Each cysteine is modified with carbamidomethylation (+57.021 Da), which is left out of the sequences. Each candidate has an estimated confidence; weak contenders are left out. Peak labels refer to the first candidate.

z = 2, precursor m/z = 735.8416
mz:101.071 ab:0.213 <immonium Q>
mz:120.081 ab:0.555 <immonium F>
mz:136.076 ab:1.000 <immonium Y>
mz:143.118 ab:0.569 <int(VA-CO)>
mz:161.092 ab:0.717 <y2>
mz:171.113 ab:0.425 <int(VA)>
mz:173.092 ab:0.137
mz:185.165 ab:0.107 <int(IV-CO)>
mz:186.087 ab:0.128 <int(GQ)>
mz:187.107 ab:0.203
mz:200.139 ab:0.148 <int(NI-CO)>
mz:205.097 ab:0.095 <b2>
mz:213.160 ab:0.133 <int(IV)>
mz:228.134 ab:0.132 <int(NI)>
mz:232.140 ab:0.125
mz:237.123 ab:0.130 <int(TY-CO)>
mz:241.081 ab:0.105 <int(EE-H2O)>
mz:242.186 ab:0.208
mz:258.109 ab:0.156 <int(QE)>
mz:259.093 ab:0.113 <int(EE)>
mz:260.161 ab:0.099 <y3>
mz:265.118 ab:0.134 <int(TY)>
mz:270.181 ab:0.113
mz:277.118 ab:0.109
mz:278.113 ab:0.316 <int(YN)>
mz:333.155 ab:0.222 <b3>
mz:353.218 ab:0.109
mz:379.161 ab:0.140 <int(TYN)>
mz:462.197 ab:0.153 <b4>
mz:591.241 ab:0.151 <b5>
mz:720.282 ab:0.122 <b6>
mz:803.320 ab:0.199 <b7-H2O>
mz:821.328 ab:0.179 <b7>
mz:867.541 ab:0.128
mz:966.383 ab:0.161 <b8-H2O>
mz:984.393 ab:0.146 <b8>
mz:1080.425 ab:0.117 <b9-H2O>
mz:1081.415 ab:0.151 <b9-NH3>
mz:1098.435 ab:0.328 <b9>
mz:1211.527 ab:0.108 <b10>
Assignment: FGQEEETYNIVAA
Conf.: 0.99
Monoisotopic mass: 1469.6674 Da | Explained intensity: 87% | Backbone bonds with an ion: 10 of 12 | Precursor neutral mass: 1469.669 Da | Peptide ends: one end was not made by the enzyme | Order taken from the database: F1-G2

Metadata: Sampled organism(s): Synechococcus elongatus PCC 7942 = FACHB-805. The protease used was trypsin. The peptides were measured on Q Exactive.